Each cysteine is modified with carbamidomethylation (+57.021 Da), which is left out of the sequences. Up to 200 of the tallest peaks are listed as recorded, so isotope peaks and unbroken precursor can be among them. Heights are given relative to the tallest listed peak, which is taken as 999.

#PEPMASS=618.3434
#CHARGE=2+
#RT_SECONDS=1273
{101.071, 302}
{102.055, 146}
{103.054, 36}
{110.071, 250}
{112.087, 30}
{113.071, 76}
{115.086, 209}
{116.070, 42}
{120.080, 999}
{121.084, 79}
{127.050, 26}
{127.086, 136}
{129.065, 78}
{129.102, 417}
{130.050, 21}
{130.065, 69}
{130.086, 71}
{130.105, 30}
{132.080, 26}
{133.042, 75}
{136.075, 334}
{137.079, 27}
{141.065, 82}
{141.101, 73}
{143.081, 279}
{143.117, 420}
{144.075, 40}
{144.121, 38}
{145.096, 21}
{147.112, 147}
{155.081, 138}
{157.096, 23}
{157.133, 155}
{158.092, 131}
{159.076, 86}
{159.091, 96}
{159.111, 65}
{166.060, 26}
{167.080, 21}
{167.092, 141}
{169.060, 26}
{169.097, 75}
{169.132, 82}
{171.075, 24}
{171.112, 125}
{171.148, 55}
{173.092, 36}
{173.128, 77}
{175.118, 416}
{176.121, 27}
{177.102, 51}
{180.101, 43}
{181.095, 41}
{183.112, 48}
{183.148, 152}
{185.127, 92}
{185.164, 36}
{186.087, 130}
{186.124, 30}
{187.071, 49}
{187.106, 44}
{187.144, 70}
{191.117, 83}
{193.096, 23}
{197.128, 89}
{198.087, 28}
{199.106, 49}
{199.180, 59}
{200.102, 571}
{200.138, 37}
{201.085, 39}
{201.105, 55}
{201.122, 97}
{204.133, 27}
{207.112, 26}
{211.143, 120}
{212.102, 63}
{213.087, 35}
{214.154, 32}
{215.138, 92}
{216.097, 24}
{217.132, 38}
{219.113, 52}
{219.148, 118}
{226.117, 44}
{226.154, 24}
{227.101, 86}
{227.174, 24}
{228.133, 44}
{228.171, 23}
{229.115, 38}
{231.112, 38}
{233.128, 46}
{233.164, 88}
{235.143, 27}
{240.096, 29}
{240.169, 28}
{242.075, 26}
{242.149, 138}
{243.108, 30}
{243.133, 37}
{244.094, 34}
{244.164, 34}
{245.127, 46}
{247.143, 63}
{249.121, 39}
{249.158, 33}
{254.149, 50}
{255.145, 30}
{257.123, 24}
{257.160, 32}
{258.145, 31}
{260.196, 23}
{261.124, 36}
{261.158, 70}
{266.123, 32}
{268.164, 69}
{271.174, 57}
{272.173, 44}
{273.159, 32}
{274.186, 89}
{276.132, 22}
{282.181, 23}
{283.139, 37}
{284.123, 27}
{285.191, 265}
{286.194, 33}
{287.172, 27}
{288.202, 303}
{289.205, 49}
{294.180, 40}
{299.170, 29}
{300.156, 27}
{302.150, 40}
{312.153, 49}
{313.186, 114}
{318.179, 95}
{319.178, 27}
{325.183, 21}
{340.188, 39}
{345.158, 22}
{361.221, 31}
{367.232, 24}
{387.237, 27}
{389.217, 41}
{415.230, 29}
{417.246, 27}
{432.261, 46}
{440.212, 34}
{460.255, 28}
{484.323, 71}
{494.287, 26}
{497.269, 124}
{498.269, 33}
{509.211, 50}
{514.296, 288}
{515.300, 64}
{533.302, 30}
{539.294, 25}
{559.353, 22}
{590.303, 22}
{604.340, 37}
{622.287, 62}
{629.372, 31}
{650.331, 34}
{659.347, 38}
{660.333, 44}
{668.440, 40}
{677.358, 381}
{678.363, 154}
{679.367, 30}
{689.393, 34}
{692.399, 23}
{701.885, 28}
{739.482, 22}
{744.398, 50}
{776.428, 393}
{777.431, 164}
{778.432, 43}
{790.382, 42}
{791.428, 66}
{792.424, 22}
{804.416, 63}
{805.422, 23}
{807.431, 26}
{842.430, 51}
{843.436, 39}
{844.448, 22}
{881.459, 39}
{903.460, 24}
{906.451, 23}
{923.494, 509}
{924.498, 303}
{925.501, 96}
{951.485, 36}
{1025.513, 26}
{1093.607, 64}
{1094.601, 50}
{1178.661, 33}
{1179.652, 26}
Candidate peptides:
1. AAGLFVYPELR (99%)
Elemental formula: C59H90N14O15
Explained intensity: 56%
Backbone bonds with an ion: 9 of 10
Observed mass: 1234.672 Da
Residues whose order the peaks leave open: none
Ion assignments: 175.118 y1; 288.202 y2; 417.246 y3; 514.296 y4; 677.358 y5; 776.428 y6; 923.494 y7; 1093.607 y9; 143.081 b2; 200.102 b3; 313.186 b4; 460.255 b5; 158.092 y1-NH3; 271.174 y2-NH3; 497.269 y4-NH3; 659.347 y5-H2O; 660.333 y5-NH3; 115.086 a2; 285.191 a4; 432.261 a5; 101.071 int AG-CO; 129.065 int AG; 143.117 int GL-CO; 171.112 int GL; 199.106 int PE-CO; 215.138 int EL-CO; 219.148 int FV-CO; 227.101 int PE; 233.128 int YP-CO; 233.164 int LF-CO; 242.149 int AGL; 243.133 int EL; 247.143 int FV; 261.124 int YP; 261.158 int LF; 318.179 int GLF; 340.188 int PEL; 389.217 int AGLF; 102.055 imm(E); 112.087 imm(R-NH3); 120.080 imm(F); 136.075 imm(Y); 121.084 imm(F) isotope; 137.079 imm(Y) isotope; 144.121 int GL-CO isotope; 176.121 y1 isotope; 201.105 b3 isotope; 286.194 a4 isotope; 289.205 y2 isotope; 498.269 y4-NH3 isotope; 515.300 y4 isotope; 678.363 y5 isotope; 679.367 y5 2nd isotope; 777.431 y6 isotope; 778.432 y6 2nd isotope; 924.498 y7 isotope; 925.501 y7 2nd isotope; 1094.601 y9 isotope

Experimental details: The digest was prepared with trypsin. Tandem mass spectra were obtained on Q Exactive HF by means of HCD fragmentation.